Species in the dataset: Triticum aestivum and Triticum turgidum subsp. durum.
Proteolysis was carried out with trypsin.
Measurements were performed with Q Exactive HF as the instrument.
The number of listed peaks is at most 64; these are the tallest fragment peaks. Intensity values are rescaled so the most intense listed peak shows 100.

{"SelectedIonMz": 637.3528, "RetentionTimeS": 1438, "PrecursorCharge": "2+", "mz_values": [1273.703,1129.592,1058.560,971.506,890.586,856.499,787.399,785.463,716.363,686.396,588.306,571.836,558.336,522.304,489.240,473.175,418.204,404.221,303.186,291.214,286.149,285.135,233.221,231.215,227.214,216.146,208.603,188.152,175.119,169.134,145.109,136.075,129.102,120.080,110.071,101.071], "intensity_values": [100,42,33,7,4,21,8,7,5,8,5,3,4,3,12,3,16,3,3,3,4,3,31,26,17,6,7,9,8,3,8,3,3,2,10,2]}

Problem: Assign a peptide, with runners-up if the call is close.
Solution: [+144.1021]-ASDAVQAAIQR
Confidence in the match: 0.99

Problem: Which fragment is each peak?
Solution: imm(Q) at 101.071, tag ion at 145.109, y1+ at 175.119, a1+ at 188.152, b1+ at 216.146, y2-NH3+ at 286.149, b3+ at 418.204, b4+ at 489.240, y5+ at 558.336, b5+ at 588.306, y6+ at 686.396, b6+ at 716.363, y7+ at 785.463, b7+ at 787.399, y8+ at 856.499, y10+ at 1058.560, prec+ at 1273.703

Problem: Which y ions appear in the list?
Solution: y1, y5, y6, y7, y8 and y10.

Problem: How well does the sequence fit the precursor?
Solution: The theoretical m/z is 637.3527, which gives an error of +0.2 ppm.